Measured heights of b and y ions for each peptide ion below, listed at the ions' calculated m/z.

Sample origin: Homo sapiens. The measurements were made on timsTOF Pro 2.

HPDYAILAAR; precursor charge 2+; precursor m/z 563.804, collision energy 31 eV
235.119	17	b2
350.146	86	b3
430.277	90	y4
543.361	36	y5
614.398	81	y6
697.330	67	b6
777.462	72	y7
810.414	60	b7
892.489	100	y8
989.541	90	y9

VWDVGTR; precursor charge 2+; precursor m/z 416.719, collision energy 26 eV
286.155	12	b2
333.188	14	y3
401.182	11	b3
432.257	39	y4
547.283	100	y5
557.272	5	b5
733.363	47	y6

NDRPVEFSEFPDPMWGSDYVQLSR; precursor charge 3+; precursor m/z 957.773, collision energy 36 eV
375.235	66	y3
386.178	34	b3
503.294	16	y4
602.362	56	y5
605.796	91	y10++
611.280	33	b10++
671.316	59	y11++
711.342	14	b6
717.320	16	b12++
719.843	37	y12++
765.847	20	b13++
777.356	59	y13++
825.883	77	y14++
831.367	67	b14++
924.406	100	b15++
952.917	67	b16++
963.938	80	y16++
967.484	14	y8
996.433	20	b17++
1024.506	100	y9
1074.485	17	b9
1210.585	61	y10

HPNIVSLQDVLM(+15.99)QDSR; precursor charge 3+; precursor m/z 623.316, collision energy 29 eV
235.119	30	b2
262.151	18	y2
324.677	30	b6++
326.640	53	y5++
349.162	36	b3
377.178	32	y3
381.219	51	b7++
383.182	76	y6++
445.248	29	b8++
462.246	41	b4
502.762	39	b9++
505.237	100	y4
552.296	33	b10++
554.259	15	y9++
561.314	33	b5
608.838	19	b11++
648.346	73	b6
652.272	48	y5
682.356	30	b12++
760.393	15	y13++
761.430	46	b7
765.356	50	y6
847.414	20	b15++
864.424	8	y7
889.489	15	b8
979.451	33	y8
1004.516	8	b9
1103.584	27	b10

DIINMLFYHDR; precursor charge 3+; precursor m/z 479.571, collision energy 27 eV
229.118	80	b2
295.638	52	y4++
425.714	70	y6++
427.205	92	y3
456.245	16	b4
548.256	72	y8++
590.268	100	y4
604.798	48	y9++
737.337	86	y5
850.421	91	y6
981.461	36	y7

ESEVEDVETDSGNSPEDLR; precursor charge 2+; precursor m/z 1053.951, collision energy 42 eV
288.203	12	y2
346.124	100	b3
403.230	40	y3
445.193	45	b4
629.325	62	y5
689.262	69	b6
716.357	26	y6
788.331	41	b7
887.422	14	y8
1089.481	27	y10
1133.448	29	b10
1190.528	15	y11

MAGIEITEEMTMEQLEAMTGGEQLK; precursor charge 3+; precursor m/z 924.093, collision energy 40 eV
373.190	51	b4
388.255	18	y3
502.233	71	b5
517.298	62	y4
532.258	64	y10++
574.320	46	y5
615.317	33	b6
631.341	100	y6
716.365	15	b7
732.389	64	y7
845.407	78	b8
863.429	33	y8
934.466	28	y9
974.450	15	b9
1063.509	53	y10
1105.490	29	b10
1176.593	17	y11
1206.538	54	b11

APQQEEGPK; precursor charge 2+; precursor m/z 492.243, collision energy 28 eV
244.166	46	y2
297.156	12	b3
301.187	85	y3
425.214	39	b4
430.230	47	y4
559.272	11	y5
683.299	48	b6
687.331	100	y6
740.321	26	b7
815.389	39	y7
912.442	23	y8

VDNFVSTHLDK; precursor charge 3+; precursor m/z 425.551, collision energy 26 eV
215.103	67	b2
262.140	25	y2
329.146	19	b3
375.224	34	y3
400.219	44	y7++
473.753	18	y8++
476.214	20	b4
512.283	31	y4
530.775	38	y9++
588.288	32	y10++
613.330	33	y5
700.362	100	y6
799.431	55	y7
900.421	17	b8
946.499	10	y8

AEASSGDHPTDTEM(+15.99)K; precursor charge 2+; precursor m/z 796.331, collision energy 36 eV
272.124	47	b3
294.148	100	y2
359.156	56	b4
423.191	44	y3
446.188	24	b5
524.238	94	y4
618.237	45	b7
639.265	36	y5
740.313	10	y6
755.295	48	b8
837.366	42	y7
953.396	27	b10
974.425	37	y8
1068.423	30	b11
1233.505	13	y11

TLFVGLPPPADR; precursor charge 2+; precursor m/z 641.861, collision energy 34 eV
215.139	10	b2
290.146	8	y2
361.183	10	y3
362.207	23	b3
458.236	10	y4
461.276	2	b4
518.297	21	b5
555.289	14	y5
631.381	2	b6
652.341	100	y6
765.425	4	y7
822.447	24	y8
921.515	12	y9
922.540	2	b9
1068.584	7	y10

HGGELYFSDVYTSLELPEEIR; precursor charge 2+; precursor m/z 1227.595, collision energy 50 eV
252.109	63	b3
381.152	40	b4
494.236	38	b5
546.288	35	y4
643.341	48	y5
657.299	33	b6
756.425	33	y6
885.468	79	y7
891.400	100	b8
1006.427	17	b9

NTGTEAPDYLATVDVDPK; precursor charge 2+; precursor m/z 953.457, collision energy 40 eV
216.098	27	b2
244.166	34	y2
273.119	33	b3
359.193	27	y3
374.167	31	b4
458.261	6	y4
503.210	29	b5
573.288	33	y5
574.247	100	b6
672.356	28	y6
773.404	14	y7
844.441	39	y8
949.390	21	b9
957.525	27	y9
1120.589	6	y10
1332.668	23	y12
1403.705	6	y13